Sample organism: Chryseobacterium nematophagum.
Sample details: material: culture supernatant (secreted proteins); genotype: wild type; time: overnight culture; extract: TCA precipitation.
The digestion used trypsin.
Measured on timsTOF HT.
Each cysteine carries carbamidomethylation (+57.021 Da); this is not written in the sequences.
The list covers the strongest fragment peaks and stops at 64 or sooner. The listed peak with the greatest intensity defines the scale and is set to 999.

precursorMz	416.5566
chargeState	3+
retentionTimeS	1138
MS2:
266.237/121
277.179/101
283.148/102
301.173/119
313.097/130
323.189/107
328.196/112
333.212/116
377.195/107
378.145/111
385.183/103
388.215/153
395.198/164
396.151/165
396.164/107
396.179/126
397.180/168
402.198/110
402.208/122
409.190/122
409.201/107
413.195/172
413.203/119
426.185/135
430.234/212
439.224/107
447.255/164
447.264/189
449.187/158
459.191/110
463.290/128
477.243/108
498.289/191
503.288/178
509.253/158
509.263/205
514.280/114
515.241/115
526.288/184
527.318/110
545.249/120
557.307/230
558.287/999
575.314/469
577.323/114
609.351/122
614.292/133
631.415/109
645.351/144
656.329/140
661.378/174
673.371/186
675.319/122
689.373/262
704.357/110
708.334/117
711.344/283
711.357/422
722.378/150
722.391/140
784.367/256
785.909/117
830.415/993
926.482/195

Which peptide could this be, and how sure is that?
KHM[Oxidation]LFQNSVK, probability 99%

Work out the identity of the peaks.
y3 at 333.212, y4 at 447.255, y5 at 575.314, y6 at 722.378, b3 at 413.195, y4-NH3 at 430.234, y5-H2O at 557.307, y5-NH3 at 558.287, b3-NH3 at 396.164, b4-NH3 at 509.253, b5-CH4SO at 609.351, internal HM[Oxidation]LF at 545.249

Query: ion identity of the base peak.
The m/z 558.287 peak is y5-NH3, meaning the last 5 residues (QNSVK), charge 1+ after loss of ammonia.

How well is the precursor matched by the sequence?
The theoretical m/z is 416.5570, which gives an error of -1.0 ppm.